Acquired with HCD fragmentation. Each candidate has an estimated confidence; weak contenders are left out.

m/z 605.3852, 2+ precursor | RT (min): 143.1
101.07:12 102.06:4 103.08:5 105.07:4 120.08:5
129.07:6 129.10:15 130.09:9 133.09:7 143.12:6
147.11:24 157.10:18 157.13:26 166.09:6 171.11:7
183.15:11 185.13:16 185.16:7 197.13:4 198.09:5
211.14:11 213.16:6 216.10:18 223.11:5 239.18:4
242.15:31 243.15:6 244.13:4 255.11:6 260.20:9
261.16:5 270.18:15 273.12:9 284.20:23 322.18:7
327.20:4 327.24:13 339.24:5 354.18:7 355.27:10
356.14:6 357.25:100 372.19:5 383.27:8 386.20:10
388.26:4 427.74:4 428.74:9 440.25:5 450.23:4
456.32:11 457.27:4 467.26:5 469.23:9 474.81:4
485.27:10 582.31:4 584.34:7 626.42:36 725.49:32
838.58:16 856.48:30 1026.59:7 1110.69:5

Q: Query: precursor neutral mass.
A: By the relation M = (m/z − 1.00728) × 2, M is 1208.756 Da.

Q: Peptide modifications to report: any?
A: No, there is none to report.

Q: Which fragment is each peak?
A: 147.11 = y1, 260.20 = y2, 357.25 = y3, 456.32 = y4, 626.42 = y6, 725.49 = y7, 838.58 = y8, 1110.69 = y11, 157.10 = b2, 244.13 = b3, 372.19 = b4, 485.27 = b5, 584.34 = b6, 130.09 = y1-NH3, 339.24 = y3-H2O, 354.18 = b4-H2O, 467.26 = b5-H2O, 129.10 = a2, 143.12 = internal GL-CO, 171.11 = internal GL, 183.15 = internal PL-CO, 185.16 = internal LV-CO, 197.13 = internal VP, 198.09 = internal SQ-H2O, 211.14 = internal PL, 213.16 = internal LV, 216.10 = internal SQ, 242.15 = internal QL, 255.11 = internal GSQ-H2O, 270.18 = internal LVG, 273.12 = internal GSQ, 383.27 = internal LVGL, 386.20 = internal GSQL, 101.07 = imm. Q

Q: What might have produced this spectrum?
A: VGSQLVGLVPLK
Assignment confidence: very high, 99%

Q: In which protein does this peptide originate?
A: Formimidoyltransferase-cyclodeaminase (FTCD, O95954), residues 265 to 276.